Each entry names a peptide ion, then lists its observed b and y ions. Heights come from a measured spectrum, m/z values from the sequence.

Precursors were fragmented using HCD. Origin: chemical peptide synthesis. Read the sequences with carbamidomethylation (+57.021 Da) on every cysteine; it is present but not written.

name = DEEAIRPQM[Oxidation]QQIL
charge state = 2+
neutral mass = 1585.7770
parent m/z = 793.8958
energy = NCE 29
132.102	60 <y(1)>
245.077	522 <b(2)>
245.186	240 <y(2)>
374.119	392 <b(3)>
445.157	669 <b(4)>
543.748	79 <b(9)++>
558.241	164 <b(5)>
607.777	148 <b(10)++>
671.806	588 <b(11)++>
714.342	999 <b(6)>
728.348	184 <b(12)++>
776.397	27 <y(6)>
811.394	33 <b(7)>
873.450	142 <y(7)>
939.453	202 <b(8)>
1029.551	234 <y(8)>
1086.488	200 <b(9)>
1142.635	68 <y(9)>
1213.672	37 <y(10)>
1214.547	213 <b(10)>
1342.606	239 <b(11)>

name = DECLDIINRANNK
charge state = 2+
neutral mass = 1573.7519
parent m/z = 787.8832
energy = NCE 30
147.113	164 <y(1)>
245.077	214 <b(2)>
261.156	255 <y(2)>
375.199	129 <y(3)>
405.107	949 <b(3)>
446.236	90 <y(4)>
471.778	75 <y(8)++>
518.192	154 <b(4)>
529.291	62 <y(9)++>
585.833	74 <y(10)++>
602.337	89 <y(5)>
633.218	524 <b(5)>
665.848	559 <y(11)++>
716.380	570 <y(6)>
730.370	238 <y(12)++>
746.303	154 <b(6)>
829.464	805 <y(7)>
942.548	533 <y(8)>
1057.575	999 <y(9)>
1129.531	75 <b(9)>
1170.659	377 <y(10)>
1200.568	76 <b(10)>
1314.611	200 <b(11)>
1330.690	82 <y(11)>
1428.654	108 <b(12)>

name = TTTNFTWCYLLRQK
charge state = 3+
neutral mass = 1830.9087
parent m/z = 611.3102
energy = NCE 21
147.113	4 <y(1)>
203.103	188 <b(2)>
418.193	8 <b(4)>
565.262	5 <b(5)>
583.811	31 <y(8)++>
634.334	96 <y(9)++>
707.869	94 <y(10)++>
764.890	156 <y(11)++>
815.414	999 <y(12)++>
865.938	116 <y(13)++>

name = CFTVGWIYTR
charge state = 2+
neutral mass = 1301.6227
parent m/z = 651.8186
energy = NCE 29
175.119	68 <y(1)>
276.167	52 <y(2)>
308.106	339 <b(2)>
409.154	301 <b(3)>
439.230	113 <y(3)>
552.314	164 <y(4)>
738.393	180 <y(5)>
795.415	999 <y(6)>
894.483	398 <y(7)>
995.531	787 <y(8)>
1142.599	53 <y(9)>

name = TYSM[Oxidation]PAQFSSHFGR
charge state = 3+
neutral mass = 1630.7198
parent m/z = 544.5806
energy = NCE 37
175.119	137 <y(1)>
232.140	242 <y(2)>
258.638	153 <y(4)++>
265.118	389 <b(2)>
302.154	60 <y(5)++>
345.670	70 <y(6)++>
352.150	168 <b(3)>
379.209	490 <y(3)>
419.204	111 <y(7)++>
483.233	101 <y(8)++>
516.268	298 <y(4)>
518.752	219 <y(9)++>
567.278	766 <y(10)++>
603.300	430 <y(5)>
640.796	27 <y(11)++>
690.332	885 <y(6)>
837.400	999 <y(7)>
965.459	590 <y(8)>
1036.496	373 <y(9)>
1133.549	748 <y(10)>

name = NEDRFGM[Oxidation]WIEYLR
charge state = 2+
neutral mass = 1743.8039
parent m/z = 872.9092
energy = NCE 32
175.119	999 <y(1)>
244.093	202 <b(2)>
288.203	120 <y(2)>
451.266	752 <y(3)>
515.221	280 <b(4)>
526.716	63 <b(8)++>
580.309	249 <y(4)>
647.780	125 <b(10)++>
693.393	167 <y(5)>
693.853	821 <y(10)++>
751.366	783 <y(11)++>
866.346	67 <b(7)>
879.472	362 <y(6)>
1052.425	128 <b(8)>
1083.529	155 <y(8)>
1165.510	70 <b(9)>
1294.552	254 <b(10)>